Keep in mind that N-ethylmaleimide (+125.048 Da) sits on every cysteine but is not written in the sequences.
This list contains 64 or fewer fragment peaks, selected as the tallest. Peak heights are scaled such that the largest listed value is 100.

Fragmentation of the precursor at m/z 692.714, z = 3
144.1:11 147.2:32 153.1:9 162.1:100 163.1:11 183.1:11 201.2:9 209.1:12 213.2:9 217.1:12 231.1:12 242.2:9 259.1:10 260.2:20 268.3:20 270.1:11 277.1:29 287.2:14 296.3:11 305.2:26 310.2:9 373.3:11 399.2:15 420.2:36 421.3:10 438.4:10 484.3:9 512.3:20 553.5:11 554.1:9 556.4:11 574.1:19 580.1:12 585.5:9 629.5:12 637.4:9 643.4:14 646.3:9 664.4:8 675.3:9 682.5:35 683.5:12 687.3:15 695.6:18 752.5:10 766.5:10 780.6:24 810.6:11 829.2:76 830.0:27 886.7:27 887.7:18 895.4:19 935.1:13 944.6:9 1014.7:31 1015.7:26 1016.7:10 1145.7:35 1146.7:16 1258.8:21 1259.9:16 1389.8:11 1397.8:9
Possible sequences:
1) (ac)-FDDPGLMLMGFKPLVLLK: 90%
Modifications: acetylation on the N-terminus
Elemental formula: C99H158N20O24S2
Calculated monoisotopic mass: 2075.1199 Da
Intensity explained: 60%
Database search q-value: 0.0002
Source protein: X-ray repair cross-complementing protein 6 (XRCC6, P12956)
Residues: 340-357
Protein's organism: Homo sapiens
Measured neutral mass: 2075.120 Da
Order not fixed by the main ion series: F1-D2, G10-F11, L14-V15
Matched peaks: 147.2 y1 | 162.1 a1 | 242.2 y2-H2O | 260.2 y2 | 277.1 a2 | 287.2 b2-H2O | 305.2 b2 | 373.3 y3 | 420.2 b3 | 421.3 b3+i | 574.1 b5 | 585.5 y5 | 682.5 y6 | 683.5 y6+i | 687.3 b6 | 695.6 y12(2+) | 780.6 y14(2+) | 810.6 y7 | 829.2 y15(2+) | 886.7 y16(2+) | 935.1 y17-H2O(2+) | 1014.7 y9 | 1145.7 y10 | 1146.7 y10+i | 1258.8 y11 | 1259.9 y11+i | 1389.8 y12

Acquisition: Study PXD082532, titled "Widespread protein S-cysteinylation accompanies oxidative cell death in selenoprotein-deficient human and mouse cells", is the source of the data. The study covers Homo sapiens and Mus musculus. Conditions of this sample: extract: in-gel tryptic digest. Digestion protease: trypsin. For these measurements the instrument was Orbitrap Fusion Lumos and fragmentation was done by HCD. Fragment m/z values are accurate only to about 0.5.